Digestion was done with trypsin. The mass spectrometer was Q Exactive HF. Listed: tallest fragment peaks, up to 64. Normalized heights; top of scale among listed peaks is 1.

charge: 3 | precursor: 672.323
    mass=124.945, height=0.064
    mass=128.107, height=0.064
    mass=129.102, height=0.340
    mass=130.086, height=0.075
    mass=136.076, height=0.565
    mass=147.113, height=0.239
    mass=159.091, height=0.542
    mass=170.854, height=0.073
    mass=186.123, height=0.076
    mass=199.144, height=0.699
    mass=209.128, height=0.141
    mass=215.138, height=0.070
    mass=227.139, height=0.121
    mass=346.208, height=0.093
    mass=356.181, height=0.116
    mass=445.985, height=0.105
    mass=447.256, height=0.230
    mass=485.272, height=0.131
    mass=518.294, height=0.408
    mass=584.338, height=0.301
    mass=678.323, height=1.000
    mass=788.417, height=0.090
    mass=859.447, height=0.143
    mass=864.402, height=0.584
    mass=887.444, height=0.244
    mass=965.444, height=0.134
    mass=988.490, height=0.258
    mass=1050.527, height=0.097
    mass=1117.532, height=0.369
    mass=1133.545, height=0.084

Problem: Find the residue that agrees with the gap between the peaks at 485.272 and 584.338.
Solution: Spacing 99.066 -> valine (V), residue mass 99.068.

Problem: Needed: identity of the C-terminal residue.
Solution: Lysine, symbol K.

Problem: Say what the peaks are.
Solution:
y1 +K 147.113
y3 +QA 346.208
y4 +T 447.256
y5 +A 518.294
y6 +C[+57.0215] 678.323
y7 +W 864.402
y8 +T 965.444
b2 +GK 186.123
b5 +IDA 485.272
b6 +V 584.338
b9 +STD 887.444
y1-H2O 129.102
y1-NH3 130.086
b11-H2O 1133.545
a9 859.447
Y immonium 136.076
W immonium 159.091

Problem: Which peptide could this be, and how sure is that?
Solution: GKIDAVSTDYTWC[+57.0215]ATQAK (0.99)

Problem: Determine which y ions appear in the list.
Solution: y1, y3, y4, y5, y6, y7 and y8.

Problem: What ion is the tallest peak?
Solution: At m/z 678.323: y6, corresponding to the last 6 residues (CATQAK), charge 1+.